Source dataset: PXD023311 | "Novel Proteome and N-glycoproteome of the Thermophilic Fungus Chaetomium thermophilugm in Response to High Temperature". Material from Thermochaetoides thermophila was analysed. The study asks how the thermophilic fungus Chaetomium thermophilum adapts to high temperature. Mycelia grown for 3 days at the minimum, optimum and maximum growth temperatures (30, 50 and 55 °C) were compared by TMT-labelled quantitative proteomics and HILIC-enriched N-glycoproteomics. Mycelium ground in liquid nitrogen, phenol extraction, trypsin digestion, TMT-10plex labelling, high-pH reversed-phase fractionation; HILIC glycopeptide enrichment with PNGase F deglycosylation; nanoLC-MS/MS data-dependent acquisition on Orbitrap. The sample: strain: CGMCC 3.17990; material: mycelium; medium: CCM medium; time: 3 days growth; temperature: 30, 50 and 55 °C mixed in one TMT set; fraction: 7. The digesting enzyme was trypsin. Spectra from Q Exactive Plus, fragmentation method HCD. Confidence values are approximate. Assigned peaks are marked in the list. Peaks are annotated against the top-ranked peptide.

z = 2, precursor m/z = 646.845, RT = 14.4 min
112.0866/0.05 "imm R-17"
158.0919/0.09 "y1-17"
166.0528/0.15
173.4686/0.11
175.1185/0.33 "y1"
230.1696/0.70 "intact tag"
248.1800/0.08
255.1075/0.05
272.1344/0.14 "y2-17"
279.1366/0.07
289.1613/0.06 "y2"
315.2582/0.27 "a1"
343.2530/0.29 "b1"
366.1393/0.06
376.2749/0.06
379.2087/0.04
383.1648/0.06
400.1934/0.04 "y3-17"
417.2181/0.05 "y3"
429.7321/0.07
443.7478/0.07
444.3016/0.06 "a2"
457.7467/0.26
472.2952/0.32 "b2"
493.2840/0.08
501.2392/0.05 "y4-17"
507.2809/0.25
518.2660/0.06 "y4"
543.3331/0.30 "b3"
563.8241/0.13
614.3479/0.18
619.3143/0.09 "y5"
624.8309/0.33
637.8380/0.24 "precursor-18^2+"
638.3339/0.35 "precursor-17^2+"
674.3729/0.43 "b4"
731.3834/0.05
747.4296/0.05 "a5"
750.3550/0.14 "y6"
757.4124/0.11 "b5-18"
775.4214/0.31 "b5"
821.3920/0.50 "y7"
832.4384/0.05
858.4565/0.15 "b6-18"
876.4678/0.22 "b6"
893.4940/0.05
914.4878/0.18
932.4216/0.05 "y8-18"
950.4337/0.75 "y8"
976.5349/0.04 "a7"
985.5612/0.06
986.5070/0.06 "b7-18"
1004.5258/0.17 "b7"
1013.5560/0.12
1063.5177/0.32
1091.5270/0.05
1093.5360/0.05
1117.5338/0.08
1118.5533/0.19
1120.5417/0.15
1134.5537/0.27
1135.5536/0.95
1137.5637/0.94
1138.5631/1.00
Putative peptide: [+229.1629]-IEAMTTQNR - 99%
Mods: a TMT 6/10/11-plex tag on the N-terminus
Calculated mass: 1291.6757 Da
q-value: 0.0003
Organism: Chaetomium thermophilum
Measured neutral mass: 1291.675 Da
Residues whose order the peaks leave open: none